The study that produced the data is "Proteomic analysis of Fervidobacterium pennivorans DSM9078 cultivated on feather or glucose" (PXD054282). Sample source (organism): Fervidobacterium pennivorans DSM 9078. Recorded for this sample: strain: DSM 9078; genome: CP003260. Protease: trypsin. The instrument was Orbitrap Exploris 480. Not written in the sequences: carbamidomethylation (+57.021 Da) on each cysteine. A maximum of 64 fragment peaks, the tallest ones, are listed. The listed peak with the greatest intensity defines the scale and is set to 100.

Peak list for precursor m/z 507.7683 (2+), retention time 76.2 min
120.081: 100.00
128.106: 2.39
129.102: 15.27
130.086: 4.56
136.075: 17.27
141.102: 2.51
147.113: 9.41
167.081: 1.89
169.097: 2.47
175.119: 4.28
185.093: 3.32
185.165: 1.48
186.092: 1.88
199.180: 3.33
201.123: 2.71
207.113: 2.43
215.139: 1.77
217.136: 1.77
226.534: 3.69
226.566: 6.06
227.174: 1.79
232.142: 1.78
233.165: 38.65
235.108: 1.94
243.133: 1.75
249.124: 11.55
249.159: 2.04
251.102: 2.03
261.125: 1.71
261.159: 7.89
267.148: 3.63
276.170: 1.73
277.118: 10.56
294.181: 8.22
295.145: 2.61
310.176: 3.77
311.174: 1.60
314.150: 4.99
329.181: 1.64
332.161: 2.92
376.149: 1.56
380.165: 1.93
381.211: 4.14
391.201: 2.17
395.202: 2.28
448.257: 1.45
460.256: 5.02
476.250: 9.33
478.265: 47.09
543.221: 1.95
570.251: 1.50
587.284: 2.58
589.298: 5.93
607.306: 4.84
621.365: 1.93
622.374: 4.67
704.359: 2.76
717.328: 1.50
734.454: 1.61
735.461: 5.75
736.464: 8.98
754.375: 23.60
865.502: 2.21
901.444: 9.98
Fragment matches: 147.11 = y1 +K | 294.18 = y2 +F | 381.21 = y3 +S | 478.27 = y4 +P | 607.31 = y5 +E | 754.38 = y6 +F | 901.44 = y7 +F | 261.16 = b2 +LF | 129.10 = y1-H2O | 130.09 = y1-NH3 | 276.17 = y2-H2O | 460.26 = y4-H2O | 589.30 = y5-H2O | 233.17 = a2 | 167.08 = int PS-H2O | 185.09 = int PS | 207.11 = int SF-CO | 235.11 = int SF | 249.12 = int FE-CO | 267.15 = int FF-CO | 277.12 = int FE | 295.15 = int FF | 314.15 = int PSF-H2O | 332.16 = int PSF | 120.08 = immonium F
Proposed sequence: LFFEPSFK
Reliability: 0.99
Mods: none | Monoisotopic mass: 1013.5222 Da | Matched intensity: 73% | Bonds covered: 7 of 7 | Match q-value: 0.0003 | Protein's organism: Fervidobacterium pennivorans | Stretches of unproven order: none